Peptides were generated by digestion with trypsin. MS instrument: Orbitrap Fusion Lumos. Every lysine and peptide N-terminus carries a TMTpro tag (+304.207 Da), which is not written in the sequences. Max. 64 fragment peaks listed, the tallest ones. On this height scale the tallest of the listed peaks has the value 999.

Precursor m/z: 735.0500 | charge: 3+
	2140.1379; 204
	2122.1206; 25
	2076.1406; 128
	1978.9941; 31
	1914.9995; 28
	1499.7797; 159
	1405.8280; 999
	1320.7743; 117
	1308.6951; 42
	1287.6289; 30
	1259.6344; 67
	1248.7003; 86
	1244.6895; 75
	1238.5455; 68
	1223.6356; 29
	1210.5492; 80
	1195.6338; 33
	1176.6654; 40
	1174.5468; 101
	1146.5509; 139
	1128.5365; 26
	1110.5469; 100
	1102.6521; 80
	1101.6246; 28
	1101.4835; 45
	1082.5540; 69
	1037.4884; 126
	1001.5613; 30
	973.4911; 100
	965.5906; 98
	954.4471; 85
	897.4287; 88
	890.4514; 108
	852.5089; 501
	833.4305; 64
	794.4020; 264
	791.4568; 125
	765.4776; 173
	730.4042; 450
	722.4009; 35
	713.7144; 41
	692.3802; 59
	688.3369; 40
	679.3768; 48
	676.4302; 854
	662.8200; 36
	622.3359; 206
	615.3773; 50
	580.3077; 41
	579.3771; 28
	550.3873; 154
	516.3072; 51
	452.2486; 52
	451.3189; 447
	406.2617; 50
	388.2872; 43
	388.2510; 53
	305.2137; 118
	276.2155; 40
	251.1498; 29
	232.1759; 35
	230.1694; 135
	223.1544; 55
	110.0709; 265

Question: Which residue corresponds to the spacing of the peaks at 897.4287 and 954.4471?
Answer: Observed 57.0184, residue mass 57.0215, matched to glycine (G).

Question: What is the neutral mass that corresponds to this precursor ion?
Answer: 2202.128 Da, obtained as 3 × (m/z − 1.00728).

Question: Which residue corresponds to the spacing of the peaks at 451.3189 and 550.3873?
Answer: The residue matching the gap of 99.0684 is valine (V), residue mass 99.0684.

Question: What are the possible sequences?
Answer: {"TTDQM(+15.99)GM(+15.99)HISSQVK": "confident, 99%"}

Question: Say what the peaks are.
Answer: 110.07 is Imm-H; 305.21 is cleaved tag; 406.26 is b1; 451.32 is y1; 550.39 is y2; 622.34 is b3; 713.71 is prec-64^3+; 765.48 is y4; 833.43 is b5-64; 852.51 is y5; 890.45 is b6-64; 897.43 is b5; 954.45 is b6; 965.59 is y6; 1037.49 is b7-64; 1101.48 is b7; 1102.65 is y7; 1174.55 is b8-64; 1210.55 is a8; 1238.55 is b8; 1287.63 is b9-64

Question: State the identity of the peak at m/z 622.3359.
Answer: It is b3 at m/z 622.3359: the first 3 residues (TTD), charge 1+.

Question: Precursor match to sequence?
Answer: The m/z calculates to 735.0496, so the error is +0.5 ppm.

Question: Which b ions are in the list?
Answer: b1, b3, b5, b6, b7 and b8.